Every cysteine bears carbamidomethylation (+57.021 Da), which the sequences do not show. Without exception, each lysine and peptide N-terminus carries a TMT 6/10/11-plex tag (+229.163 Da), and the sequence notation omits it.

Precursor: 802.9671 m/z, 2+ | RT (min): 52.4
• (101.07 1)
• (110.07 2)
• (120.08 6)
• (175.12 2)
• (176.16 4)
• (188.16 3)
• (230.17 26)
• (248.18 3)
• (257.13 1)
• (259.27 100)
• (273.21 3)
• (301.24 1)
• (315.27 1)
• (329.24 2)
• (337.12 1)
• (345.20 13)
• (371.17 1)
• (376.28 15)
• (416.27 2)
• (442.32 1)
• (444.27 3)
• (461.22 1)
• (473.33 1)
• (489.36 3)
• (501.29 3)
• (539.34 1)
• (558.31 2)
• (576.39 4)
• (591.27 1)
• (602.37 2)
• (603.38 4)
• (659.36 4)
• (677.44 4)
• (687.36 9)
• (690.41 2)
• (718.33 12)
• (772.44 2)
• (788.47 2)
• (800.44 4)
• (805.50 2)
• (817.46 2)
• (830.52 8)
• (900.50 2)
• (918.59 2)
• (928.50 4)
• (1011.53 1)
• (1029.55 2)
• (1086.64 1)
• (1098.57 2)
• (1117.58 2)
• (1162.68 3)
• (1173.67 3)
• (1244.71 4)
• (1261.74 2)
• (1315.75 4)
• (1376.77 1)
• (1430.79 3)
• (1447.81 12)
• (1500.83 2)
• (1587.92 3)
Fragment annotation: 376.28 [y1], 489.36 [y2], 576.39 [y3], 677.44 [y4], 805.50 [y5], 918.59 [y6], 345.20 [b1], 444.27 [b2], 501.29 [b3], 558.31 [b4], 687.36 [b5], 800.44 [b6], 928.50 [b7], 1029.55 [b8], 788.47 [y5-NH3], 1086.64 [y8-H2O], 1011.53 [b8-H2O], 1098.57 [b9-H2O], 416.27 [a2], 659.36 [a5], 772.44 [a6], 900.50 [a7], 101.07 [Imm-Q], 230.17 [intact tag]
Best hit: DVGGELQTSIK
Probability correct: 0.99
Intensity explained: 36%
Bonds covered: 10 of 10
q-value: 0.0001
Protein: Uncharacterized membrane protein YhaH (yhaH, O07516)
Protein positions: 75-85
Protein's organism: Bacillus subtilis
Neutral mass: 1603.920 Da
Residues whose order the peaks leave open: none

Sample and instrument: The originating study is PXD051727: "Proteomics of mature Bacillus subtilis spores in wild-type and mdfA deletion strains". The sample was sourced from Bacillus subtilis PY79. Sample conditions: strain: PY79; material: mature spores; extract: high pH reversed-phase peptide fraction; fraction: 3. The proteins had been digested by trypsin. These spectra were measured on Orbitrap Fusion.